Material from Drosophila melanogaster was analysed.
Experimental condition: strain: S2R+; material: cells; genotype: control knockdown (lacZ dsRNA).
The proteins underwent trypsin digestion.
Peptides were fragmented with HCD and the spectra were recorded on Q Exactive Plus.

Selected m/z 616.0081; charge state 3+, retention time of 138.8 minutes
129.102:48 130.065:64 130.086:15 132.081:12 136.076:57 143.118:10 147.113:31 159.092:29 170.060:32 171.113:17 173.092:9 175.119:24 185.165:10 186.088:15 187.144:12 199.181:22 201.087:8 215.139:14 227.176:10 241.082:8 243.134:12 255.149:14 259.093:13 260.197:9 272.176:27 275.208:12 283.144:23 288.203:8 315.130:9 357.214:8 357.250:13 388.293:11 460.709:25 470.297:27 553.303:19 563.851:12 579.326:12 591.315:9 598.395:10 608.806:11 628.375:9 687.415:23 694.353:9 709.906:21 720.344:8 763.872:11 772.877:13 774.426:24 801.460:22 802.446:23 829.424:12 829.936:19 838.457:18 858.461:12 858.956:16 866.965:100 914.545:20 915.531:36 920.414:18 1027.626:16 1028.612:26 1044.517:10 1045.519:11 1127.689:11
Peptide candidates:
  IGQEYQVILN[+0.9840]SSRPLK, probability 0.50
  IGQEYQ[+0.9840]VILNSSRPLK, probability 0.45
Source protein: TEP1-F (Tep4, M9PDR0); Taxon: Drosophila melanogaster
Annotation (first sequence): y15++ (866.965) | immonium Y (136.076) | y1-H2O+ (129.102) | y8+ (915.531) | y1+ (147.113) | y9+ (1028.612) | y13++ (774.426) | y6+ (687.415) | y7+ (802.446) | y12++ (709.906) | y14-NH3++ (829.936) | y14++ (838.457) | b2+ (171.113) | y15-NH3++ M+1 (858.956) | y1-NH3+ (130.086) | y3+ (357.250) | y15-NH3++ (858.461) | y10+ (1127.689) | a2+ (143.118) | y11++ (628.375) | int(GQE) (315.130) | y2+ (260.197)